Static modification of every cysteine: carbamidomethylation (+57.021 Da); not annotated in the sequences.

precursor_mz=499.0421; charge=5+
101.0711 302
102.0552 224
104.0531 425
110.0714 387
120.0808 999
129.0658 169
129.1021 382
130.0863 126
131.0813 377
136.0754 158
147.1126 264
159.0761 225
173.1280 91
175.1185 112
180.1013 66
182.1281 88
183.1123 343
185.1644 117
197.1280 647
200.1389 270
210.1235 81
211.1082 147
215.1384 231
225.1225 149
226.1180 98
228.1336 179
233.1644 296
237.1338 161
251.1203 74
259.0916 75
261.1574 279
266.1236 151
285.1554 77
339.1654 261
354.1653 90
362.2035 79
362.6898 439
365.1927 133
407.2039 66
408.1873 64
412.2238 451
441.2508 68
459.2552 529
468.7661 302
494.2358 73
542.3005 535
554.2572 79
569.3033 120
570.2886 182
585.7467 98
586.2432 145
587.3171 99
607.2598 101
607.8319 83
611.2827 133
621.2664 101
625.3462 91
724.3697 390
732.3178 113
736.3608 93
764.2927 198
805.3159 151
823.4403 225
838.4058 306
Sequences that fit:
1. GFDNTRQVQCAMFIVHQPTNK: 90%
Modifications: only the fixed ones; Monoisotopic mass: 2490.1896 Da; Mass error: -6.2 ppm; Share of listed intensity explained: 59%; Bonds covered: 9 of 20; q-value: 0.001; From protein: Ribulose bisphosphate carboxylase small subunit, chloroplastic (RBCS, A0A2R6WBM0); Taxon: Marchantia polymorpha; Specificity: one end was not made by the enzyme
Fragment annotation: {"imm(Q)": 101.07, "imm(M)": 104.05, "imm(H)": 110.07, "imm(F)": 120.08, "y1-H2O": 129.10, "y1-NH3": 130.09, "y2^2": 131.08, "y1": 147.11, "internal QV-CO": 200.14, "internal QP": 226.12, "internal QV": 228.13, "internal VH": 237.13, "y2": 261.16, "internal HQ": 266.12, "y5-H2O^2": 285.16, "y3": 362.20, "y6^2": 362.69, "internal VHQ": 365.19, "y7^2": 412.22, "y4": 459.26, "y8^2": 468.77, "y9^2": 542.30, "y5-H2O": 569.30, "y5-NH3": 570.29, "y5": 587.32, "y6": 724.37, "y7": 823.44}

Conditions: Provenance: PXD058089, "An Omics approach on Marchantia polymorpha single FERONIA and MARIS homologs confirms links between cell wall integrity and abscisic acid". The biological source of the sample is Marchantia polymorpha. The sample: run type: fraction series; material: thallus with rhizoids; pooled conditions: Tak-1, Tak-2, Mpfer-1, Mpmri-1; extract: strong cation exchange fractionation; fraction: SCX fraction 8. Proteins were digested with trypsin. The measurements used Q Exactive Plus as the mass spectrometer and HCD for fragmentation.